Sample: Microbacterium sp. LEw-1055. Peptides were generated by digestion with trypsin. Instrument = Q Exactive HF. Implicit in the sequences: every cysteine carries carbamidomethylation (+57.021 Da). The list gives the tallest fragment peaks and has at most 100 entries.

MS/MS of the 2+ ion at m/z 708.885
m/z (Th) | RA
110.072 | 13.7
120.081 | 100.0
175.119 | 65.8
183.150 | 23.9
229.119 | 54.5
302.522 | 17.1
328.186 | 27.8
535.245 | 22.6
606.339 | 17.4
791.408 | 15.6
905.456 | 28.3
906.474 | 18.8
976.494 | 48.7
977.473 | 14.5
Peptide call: IDVLANNAGGIFGR (high)
Modifications: none
Elemental formula: C62H101N19O19
Calculated monoisotopic mass: 1415.7521 Da
Explained intensity: 76%
Cleavages seen: 7 of 13
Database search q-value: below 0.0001
Observed mass: 1415.755 Da
Ion assignments: 120.081 = imm F, 175.119 = y1, 229.119 = b2, 976.494 = y10, 905.456 = y9, 328.186 = b3, 606.339 = y6, 791.408 = y8